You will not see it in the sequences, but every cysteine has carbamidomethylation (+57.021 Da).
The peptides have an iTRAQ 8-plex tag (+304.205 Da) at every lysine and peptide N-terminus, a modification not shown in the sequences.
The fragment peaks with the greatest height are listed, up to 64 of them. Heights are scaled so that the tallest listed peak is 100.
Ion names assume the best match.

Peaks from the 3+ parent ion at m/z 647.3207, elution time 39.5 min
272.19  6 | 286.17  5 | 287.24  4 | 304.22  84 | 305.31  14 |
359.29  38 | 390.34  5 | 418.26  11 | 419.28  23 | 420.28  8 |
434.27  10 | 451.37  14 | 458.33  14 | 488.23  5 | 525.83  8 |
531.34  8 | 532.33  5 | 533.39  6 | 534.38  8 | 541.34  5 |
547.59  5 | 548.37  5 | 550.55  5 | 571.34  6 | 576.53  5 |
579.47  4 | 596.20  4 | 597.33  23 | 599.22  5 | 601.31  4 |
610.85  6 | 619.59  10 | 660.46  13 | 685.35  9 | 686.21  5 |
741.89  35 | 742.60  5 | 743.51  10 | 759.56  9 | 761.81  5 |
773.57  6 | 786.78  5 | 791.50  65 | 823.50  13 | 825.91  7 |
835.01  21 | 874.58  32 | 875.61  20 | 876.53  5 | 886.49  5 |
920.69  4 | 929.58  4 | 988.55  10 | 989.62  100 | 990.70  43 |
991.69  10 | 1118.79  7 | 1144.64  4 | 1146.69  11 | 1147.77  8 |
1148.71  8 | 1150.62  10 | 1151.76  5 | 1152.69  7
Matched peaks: y2 at 272.19, y3 at 359.29, y4 at 458.33, y5 at 571.34, y7 at 743.51, y9 at 929.58, b1 at 434.27, b2 at 597.33, b4 at 823.50, b10++ at 685.35, b11++ at 741.89, b12++ at 791.50, b13++ at 835.01, b7-H2O++ at 525.83, b13-H2O++ at 825.91, b14-H2O++ at 874.58
Best hit: EYPESTGEGDLVSPR (0.90)
Modified residues: only the fixed ones; Mass error: -3.9 ppm; Bonds covered: 9 of 14; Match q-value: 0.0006; Neutral mass: 1938.940 Da; Order not shown by the fragments: P3-E4, S5-T6, G7-E8, G9-D10, P14-R15

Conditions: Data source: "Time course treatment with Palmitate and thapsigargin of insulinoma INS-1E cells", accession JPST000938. Sample species: Rattus rattus. Digestion enzyme: trypsin. Recorded with CID fragmentation (instrument: LTQ Orbitrap Velos). Fragment m/z values are accurate only to about 0.5.